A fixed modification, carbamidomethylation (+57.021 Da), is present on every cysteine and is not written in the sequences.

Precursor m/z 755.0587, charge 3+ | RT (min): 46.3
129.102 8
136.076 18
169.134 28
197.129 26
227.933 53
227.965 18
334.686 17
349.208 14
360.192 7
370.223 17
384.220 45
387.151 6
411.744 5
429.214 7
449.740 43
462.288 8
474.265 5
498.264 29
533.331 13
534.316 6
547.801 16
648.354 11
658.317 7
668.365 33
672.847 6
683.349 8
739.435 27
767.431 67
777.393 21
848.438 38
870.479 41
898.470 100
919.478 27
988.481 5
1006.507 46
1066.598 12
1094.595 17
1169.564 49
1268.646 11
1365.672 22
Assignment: HRGFLGVMPVYSAAEDALTTK, probability 0.99
Theoretical neutral mass: 2262.1467 Da
Bonds covered: 14 of 20
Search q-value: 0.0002
Species: Heterocephalus glaber
Neutral mass: 2262.154 Da
Order not fixed by the main ion series: H1-F4, L5-G6, T19-K21
Peak labels: 349.208 = y3+; 462.288 = y4+; 533.331 = y5+; 648.354 = y6+; 777.393 = y7+; 848.438 = y8+; 919.478 = y9+; 1006.507 = y10+; 1169.564 = y11+; 1268.646 = y12+; 1365.672 = y13+; 683.349 = y13++; 498.264 = b4+; 668.365 = b6+; 334.686 = b6++; 767.431 = b7+; 384.220 = b7++; 898.470 = b8+; 449.740 = b8++; 1094.595 = b10+; 547.801 = b10++; 672.847 = b12++; 129.102 = y1-H2O+; 988.481 = y10-H2O+; 739.435 = a7+; 870.479 = a8+; 1066.598 = a10+; 169.134 = internal PV-CO; 197.129 = internal PV; 360.192 = internal PVY; 387.151 = internal AAED; 136.076 = imm Y

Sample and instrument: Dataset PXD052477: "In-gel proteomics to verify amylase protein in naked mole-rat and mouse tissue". The study's record names Mus musculus and Heterocephalus glaber. Experimental condition: extract: in-gel tryptic digest. For digestion, trypsin was used. Fragmentation: HCD; instrument: Orbitrap Exploris 480.